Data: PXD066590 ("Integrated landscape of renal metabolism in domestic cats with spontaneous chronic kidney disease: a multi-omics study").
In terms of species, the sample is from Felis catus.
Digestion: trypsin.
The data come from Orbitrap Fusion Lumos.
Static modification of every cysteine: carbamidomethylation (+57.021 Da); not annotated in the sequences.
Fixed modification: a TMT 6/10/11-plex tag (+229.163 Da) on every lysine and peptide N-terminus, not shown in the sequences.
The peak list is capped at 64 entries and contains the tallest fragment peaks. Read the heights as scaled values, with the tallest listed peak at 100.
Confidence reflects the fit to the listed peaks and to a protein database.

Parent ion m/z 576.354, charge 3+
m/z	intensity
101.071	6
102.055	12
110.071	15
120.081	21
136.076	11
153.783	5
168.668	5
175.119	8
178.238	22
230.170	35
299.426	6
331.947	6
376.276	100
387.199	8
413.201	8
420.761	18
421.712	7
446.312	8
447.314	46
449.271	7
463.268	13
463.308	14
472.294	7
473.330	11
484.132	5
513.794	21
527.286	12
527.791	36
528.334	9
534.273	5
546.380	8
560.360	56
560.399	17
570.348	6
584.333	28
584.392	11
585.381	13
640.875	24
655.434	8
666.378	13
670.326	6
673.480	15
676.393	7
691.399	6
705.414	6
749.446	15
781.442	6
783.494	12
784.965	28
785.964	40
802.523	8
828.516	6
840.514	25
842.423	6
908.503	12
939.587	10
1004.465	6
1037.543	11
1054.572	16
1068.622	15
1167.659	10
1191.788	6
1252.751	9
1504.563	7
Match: ARPELEELLAK
Confidence: 0.80
Close rivals: something unlisted - 0.20
Precursor neutral mass: 1726.040 Da
Ion assignments: 102.055 is imm. E, 230.170 is intact tag, 376.276 is y_1, 447.314 is y_2, 463.268 is b_6(2+), 527.791 is b_7(2+), 560.399 is y_3, 570.348 is prec-18(3+), 584.333 is b_8(2+), 640.875 is b_9(2+), 666.378 is b_4-17, 673.480 is y_4, 676.393 is b_10(2+), 705.414 is y_10-17(2+), 802.523 is y_5, 908.503 is b_6-17, 1037.543 is b_7-17, 1054.572 is b_7, 1167.659 is b_8